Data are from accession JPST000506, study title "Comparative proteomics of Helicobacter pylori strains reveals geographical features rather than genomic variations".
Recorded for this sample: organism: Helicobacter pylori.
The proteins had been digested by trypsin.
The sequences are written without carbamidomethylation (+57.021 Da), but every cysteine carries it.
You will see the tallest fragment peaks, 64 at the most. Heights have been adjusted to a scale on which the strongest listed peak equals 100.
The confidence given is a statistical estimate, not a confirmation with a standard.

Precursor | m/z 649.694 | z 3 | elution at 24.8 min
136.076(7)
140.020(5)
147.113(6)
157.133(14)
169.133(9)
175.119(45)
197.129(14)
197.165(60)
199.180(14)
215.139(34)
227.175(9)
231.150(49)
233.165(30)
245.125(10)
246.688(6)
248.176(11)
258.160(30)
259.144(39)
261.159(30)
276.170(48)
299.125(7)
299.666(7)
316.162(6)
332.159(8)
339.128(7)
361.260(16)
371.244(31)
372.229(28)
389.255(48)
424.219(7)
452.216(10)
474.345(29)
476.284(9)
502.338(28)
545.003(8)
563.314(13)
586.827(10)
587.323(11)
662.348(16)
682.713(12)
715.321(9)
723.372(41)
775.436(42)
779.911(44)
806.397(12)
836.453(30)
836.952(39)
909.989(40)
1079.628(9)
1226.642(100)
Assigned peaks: 175.119 y1, 563.314 y5, 806.397 y7, 586.827 y10^2+, 723.372 y13^2+, 779.911 y14^2+, 836.453 y15^2+, 909.989 y16^2+, 276.170 b2, 389.255 b3, 502.338 b4, 775.436 b7, 245.125 y2-NH3, 332.159 y3-NH3, 258.160 b2-H2O, 259.144 b2-NH3, 371.244 b3-H2O, 372.229 b3-NH3, 248.176 a2, 361.260 a3, 474.345 a4, 197.129 TI-H2O internal, 199.180 LL-CO internal, 215.139 TI internal, 227.175 LL internal, 233.165 FL-CO internal, 261.159 FL internal, 836.952 y15^2+ iso1
Call: KFLLGSEPLRNETISSR
Confidence in the match: 0.50
Alternative assignments: KFLLGSEPLRNETLSSR, probability 0.50
The I/L forms fit the peaks equally well.
Observed mass: 1946.060 Da